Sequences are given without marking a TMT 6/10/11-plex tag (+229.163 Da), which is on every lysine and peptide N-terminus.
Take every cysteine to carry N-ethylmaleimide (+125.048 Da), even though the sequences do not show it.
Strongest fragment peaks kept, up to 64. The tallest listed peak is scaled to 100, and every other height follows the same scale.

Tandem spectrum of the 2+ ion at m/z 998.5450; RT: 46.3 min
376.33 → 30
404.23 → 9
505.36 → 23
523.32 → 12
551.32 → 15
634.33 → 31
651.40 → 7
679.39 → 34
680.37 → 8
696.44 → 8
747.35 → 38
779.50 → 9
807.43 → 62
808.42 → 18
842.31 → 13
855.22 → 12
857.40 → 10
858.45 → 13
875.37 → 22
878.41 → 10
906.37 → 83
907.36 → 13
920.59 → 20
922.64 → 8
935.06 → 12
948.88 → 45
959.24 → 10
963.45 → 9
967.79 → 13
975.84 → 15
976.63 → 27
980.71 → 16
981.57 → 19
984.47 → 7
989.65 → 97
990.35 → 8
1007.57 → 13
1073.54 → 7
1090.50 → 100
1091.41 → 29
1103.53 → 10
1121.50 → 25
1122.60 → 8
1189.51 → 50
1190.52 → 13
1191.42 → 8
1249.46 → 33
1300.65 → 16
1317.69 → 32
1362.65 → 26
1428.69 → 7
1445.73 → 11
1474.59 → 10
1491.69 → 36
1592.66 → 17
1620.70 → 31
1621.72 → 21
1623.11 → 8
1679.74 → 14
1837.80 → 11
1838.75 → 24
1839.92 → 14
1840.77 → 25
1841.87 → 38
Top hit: SSFQQVTNQLEEK, probability 99%
Modified residues: only the fixed ones | Chemical formula: C81[13C]8H144N20[15N]2O29 | Monoisotopic mass: 1995.0679 Da | Bonds covered: 12 of 12 | Taxon: Mus musculus | Order not fixed by the main ion series: none
Annotation:
376.33 → 30 "y1"
404.23 → 9 "b2"
505.36 → 23 "y2"
523.32 → 12 "a3"
551.32 → 15 "b3"
634.33 → 31 "y3"
651.40 → 7 "a4"
679.39 → 34 "b4"
680.37 → 8 "b4 13C"
696.44 → 8 "n/a"
747.35 → 38 "y4"
779.50 → 9 "n/a"
807.43 → 62 "b5"
808.42 → 18 "b5 13C"
842.31 → 13 "n/a"
855.22 → 12 "n/a"
857.40 → 10 "y5-H2O"
858.45 → 13 "y5-NH3"
875.37 → 22 "y5"
878.41 → 10 "a6"
906.37 → 83 "b6"
907.36 → 13 "b6 13C"
920.59 → 20 "n/a"
922.64 → 8 "n/a"
935.06 → 12 "n/a"
948.88 → 45 "n/a"
959.24 → 10 "n/a"
963.45 → 9 "n/a"
967.79 → 13 "n/a"
975.84 → 15 "n/a"
976.63 → 27 "n/a"
980.71 → 16 "n/a"
981.57 → 19 "n/a"
984.47 → 7 "n/a"
989.65 → 97 "precursor-H2O++"
990.35 → 8 "n/a"
1007.57 → 13 "b7"
1073.54 → 7 "y7-NH3"
1090.50 → 100 "y7"
1091.41 → 29 "y7 13C"
1103.53 → 10 "b8-H2O"
1121.50 → 25 "b8"
1122.60 → 8 "b8 13C"
1189.51 → 50 "y8"
1190.52 → 13 "y8 13C"
1191.42 → 8 "n/a"
1249.46 → 33 "b9"
1300.65 → 16 "y9-NH3"
1317.69 → 32 "y9"
1362.65 → 26 "b10"
1428.69 → 7 "y10-NH3"
1445.73 → 11 "y10"
1474.59 → 10 "b11-NH3"
1491.69 → 36 "b11"
1592.66 → 17 "y11 or a12"
1620.70 → 31 "b12"
1621.72 → 21 "b12 13C"
1623.11 → 8 "n/a"
1679.74 → 14 "y12"
1837.80 → 11 "n/a"
1838.75 → 24 "n/a"
1839.92 → 14 "n/a"
1840.77 → 25 "n/a"
1841.87 → 38 "n/a"

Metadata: Taxonomy: Mus musculus. The enzyme used for digestion was trypsin. MS instrument: LTQ Orbitrap Velos | fragmentation: CID. MS2 resolution: low (0.5 m/z tolerance).